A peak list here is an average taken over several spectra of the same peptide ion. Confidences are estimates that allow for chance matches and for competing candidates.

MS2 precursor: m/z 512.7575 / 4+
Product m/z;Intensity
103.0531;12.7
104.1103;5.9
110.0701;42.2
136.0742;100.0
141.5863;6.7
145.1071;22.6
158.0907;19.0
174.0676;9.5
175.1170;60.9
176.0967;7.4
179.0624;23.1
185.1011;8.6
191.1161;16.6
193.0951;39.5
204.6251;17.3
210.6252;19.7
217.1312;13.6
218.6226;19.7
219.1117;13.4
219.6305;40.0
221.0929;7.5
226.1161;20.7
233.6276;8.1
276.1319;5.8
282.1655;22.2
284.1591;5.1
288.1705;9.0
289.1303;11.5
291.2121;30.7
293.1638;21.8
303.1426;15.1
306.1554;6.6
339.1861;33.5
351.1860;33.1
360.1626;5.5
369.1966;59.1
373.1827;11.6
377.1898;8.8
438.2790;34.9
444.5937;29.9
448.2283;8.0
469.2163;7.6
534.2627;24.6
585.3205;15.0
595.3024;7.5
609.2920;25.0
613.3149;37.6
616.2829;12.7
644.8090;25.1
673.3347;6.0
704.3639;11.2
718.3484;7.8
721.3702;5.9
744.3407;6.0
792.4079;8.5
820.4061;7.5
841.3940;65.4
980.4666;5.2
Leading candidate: (itraq4)-HSPFFAGYRPQFYMR
Estimated confidence: 99%
Alternatives: none
Theoretical neutral mass: 2047.0009 Da; Bond coverage: 12 of 14
Interpreted peaks:
  110.0701 immonium H
  136.0742 immonium Y
  141.5863 b1²⁺
  145.1071 cleaved tag
  158.0907 y1-NH3
  175.1170 y1
  176.0967 b2-H2O²⁺
  185.1011 b2²⁺
  191.1161 internal-FA-CO
  193.0951 internal-GY-CO
  219.1117 internal-FA
  221.0929 internal-GY
  226.1161 internal-PQ
  233.6276 b3²⁺
  276.1319 internal-QF
  282.1655 b1
  289.1303 y2-NH3
  306.1554 y2
  351.1860 b2-H2O
  369.1966 b2
  373.1827 internal-PQF
  377.1898 internal-GYR
  448.2283 internal-AGYR
  469.2163 y3
  585.3205 a4
  595.3024 b4-H2O
  609.2920 y9²⁺
  613.3149 b4
  616.2829 y4
  644.8090 y10²⁺
  718.3484 y11²⁺
  744.3407 y5
  841.3940 y6
  980.4666 y7-NH3

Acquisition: The biological source of the sample is Arabidopsis thaliana. Ions fragmented via HCD.